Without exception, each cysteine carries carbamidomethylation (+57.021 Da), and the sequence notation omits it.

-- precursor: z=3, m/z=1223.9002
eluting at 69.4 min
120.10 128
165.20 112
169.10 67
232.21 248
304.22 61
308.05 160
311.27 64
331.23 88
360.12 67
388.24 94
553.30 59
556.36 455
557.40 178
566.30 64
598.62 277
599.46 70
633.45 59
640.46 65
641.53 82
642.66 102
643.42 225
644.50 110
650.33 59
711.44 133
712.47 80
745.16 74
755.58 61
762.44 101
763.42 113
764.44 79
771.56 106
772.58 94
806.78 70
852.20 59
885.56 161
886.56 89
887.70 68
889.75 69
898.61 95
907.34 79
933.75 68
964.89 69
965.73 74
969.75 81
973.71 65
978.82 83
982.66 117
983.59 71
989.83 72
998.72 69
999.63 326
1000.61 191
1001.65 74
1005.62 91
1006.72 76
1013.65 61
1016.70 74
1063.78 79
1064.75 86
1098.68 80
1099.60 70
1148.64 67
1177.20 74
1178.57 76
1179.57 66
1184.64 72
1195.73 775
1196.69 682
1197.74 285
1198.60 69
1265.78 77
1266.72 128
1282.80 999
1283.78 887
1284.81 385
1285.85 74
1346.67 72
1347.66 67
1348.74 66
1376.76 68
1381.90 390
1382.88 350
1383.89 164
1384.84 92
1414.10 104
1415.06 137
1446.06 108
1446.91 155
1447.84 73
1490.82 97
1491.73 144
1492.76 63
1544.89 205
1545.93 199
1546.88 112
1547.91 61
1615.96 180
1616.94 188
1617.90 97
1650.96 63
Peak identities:
* 232.21 = y2+ +GR
* 331.23 = y3+ +V
* 388.24 = y4+ +G
* 556.36 = y6+ +PA
* 643.42 = y7+ +S
* 771.56 = y8+ +Q
* 885.56 = y9+ +N
* 999.63 = y10+ +N
* 1098.68 = y11+ +V
* 1195.73 = y12+ +P
* 598.62 = y12++
* 1282.80 = y13+ +S
* 1381.90 = y14+ +V
* 1544.89 = y15+ +Y
* 1615.96 = y16+ +A
* 1446.06 = y27++
* 566.30 = b5+
* 1148.64 = b10+
* 1490.82 = b13+ +LND
* 898.61 = b16++ +GTM(+15.99)
* 978.82 = b17++ +C
* 1063.78 = b19++ +VA
* 982.66 = y10-NH3+
* 1265.78 = y13-NH3+
* 650.33 = b6-NH3+
* 762.44 = b7-H2O+
* 763.42 = b7-NH3+
* 120.10 = immonium F
* 557.40 = y6+ isotope
* 644.50 = y7+ isotope
* 886.56 = y9+ isotope
* 983.59 = y10-NH3+ isotope
* 1000.61 = y10+ isotope
* 1099.60 = y11+ isotope
* 1196.69 = y12+ isotope
* 1283.78 = y13+ isotope
* 1382.88 = y14+ isotope
* 1545.93 = y15+ isotope
* 1616.94 = y16+ isotope
Top hit: FCSGNTLPDRLNDGTM(+15.99)CVAYVSPVNNQSPAGVGR, 99%
Modifications: oxidation on M16
Monoisotopic mass: 3668.6770 Da
Precursor error: +0.5 ppm
Share of listed intensity explained: 61%
Bonds covered: 20 of 33
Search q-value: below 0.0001
Protein: Protein kinase (TGME49_231070, S8F667)
Taxon: Toxoplasma gondii
Residues whose order the peaks leave open: F1-N5, T6-L7, P8-R10, L11-D13, G14-M16, P29-A30, G33-R34

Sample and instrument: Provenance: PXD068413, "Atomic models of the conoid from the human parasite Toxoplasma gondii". Derived from Toxoplasma gondii. The protease here was trypsin. Analysis was carried out on Orbitrap Eclipse. Expect fragment mass errors of up to 0.5 m/z.